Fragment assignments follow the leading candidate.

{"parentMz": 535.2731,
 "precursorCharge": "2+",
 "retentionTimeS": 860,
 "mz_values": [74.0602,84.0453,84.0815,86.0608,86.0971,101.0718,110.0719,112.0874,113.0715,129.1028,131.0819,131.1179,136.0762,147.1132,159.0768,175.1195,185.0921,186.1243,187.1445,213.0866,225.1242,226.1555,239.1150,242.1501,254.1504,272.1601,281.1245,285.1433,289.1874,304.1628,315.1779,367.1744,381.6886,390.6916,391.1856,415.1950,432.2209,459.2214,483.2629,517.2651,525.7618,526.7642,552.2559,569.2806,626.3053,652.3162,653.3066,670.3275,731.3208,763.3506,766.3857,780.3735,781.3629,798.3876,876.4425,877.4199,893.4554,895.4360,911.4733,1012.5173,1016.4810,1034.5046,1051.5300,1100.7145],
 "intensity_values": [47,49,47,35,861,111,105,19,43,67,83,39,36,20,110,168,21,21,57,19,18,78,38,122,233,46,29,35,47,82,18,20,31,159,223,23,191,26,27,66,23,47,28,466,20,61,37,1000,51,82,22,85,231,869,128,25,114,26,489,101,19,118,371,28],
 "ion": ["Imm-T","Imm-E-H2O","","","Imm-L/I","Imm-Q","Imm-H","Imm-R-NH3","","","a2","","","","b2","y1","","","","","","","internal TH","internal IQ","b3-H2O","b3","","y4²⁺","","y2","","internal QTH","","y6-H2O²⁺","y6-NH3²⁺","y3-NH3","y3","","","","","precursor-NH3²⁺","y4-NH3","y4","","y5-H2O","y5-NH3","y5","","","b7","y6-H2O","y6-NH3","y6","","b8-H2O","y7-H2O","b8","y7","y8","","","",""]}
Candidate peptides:
* GTIQTHQER (prob. 99%)
Modified residues: none
Chemical formula: C43H72N16O16
Explained intensity: 80%
Bond coverage: 8 of 8
Species: Homo sapiens
Residues whose order the peaks leave open: none

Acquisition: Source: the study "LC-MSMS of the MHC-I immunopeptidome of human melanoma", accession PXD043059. The sample analysed here came from Homo sapiens. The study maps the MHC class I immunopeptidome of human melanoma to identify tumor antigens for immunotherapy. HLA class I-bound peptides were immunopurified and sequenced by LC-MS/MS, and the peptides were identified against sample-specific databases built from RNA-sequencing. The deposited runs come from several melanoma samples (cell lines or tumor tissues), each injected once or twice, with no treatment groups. Conditions of this sample: extract: MHC class I immunoprecipitated peptides. The workflow contained no protease digestion step. Instrument: orbitrap.